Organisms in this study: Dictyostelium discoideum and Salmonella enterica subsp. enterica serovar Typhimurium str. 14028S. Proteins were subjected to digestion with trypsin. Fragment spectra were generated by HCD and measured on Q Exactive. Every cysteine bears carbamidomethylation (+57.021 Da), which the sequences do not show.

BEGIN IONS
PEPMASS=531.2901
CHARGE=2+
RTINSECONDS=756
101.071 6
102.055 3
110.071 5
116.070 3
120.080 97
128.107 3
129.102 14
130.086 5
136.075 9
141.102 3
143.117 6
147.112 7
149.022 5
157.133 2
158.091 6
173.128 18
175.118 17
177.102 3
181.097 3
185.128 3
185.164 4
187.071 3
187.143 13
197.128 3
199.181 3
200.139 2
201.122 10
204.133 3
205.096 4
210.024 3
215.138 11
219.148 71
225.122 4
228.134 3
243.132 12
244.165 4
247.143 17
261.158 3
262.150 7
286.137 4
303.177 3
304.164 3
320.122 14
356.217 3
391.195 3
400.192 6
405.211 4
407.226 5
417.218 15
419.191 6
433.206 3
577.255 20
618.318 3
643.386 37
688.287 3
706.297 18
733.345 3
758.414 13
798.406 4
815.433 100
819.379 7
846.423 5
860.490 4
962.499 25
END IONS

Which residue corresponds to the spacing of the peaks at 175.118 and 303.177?
Taking the difference yields 128.059, in agreement with glutamine (Q), residue mass 128.059.

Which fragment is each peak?
- imm Q, 101.07
- imm F, 120.08
- y1-NH3+, 158.09
- y1+, 175.12
- internal FG-CO, 177.10
- internal IN-CO, 200.14
- internal FG, 205.10
- a2+, 219.15
- internal IN, 228.13
- b2+, 247.14
- internal GDI, 286.14
- y2+, 303.18
- b3+, 304.16
- internal FGD, 320.12
- a4+, 391.20
- y3-NH3+, 400.19
- y3+, 417.22
- b4+, 419.19
- internal FGDI, 433.21
- y5+, 643.39
- y6+, 758.41
- y7-NH3+, 798.41
- y7+, 815.43
- y8+, 962.50

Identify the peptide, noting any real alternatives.
VFGDIINQR - 99%

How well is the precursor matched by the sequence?
Theory gives m/z 531.2905; the error is then -0.8 ppm.

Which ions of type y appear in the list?
y1, y2, y3, y5, y6, y7 and y8.

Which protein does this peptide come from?
Guanine nucleotide-binding protein alpha-7 subunit (gpaG, P34045, Dictyostelium discoideum), residues 287 to 295.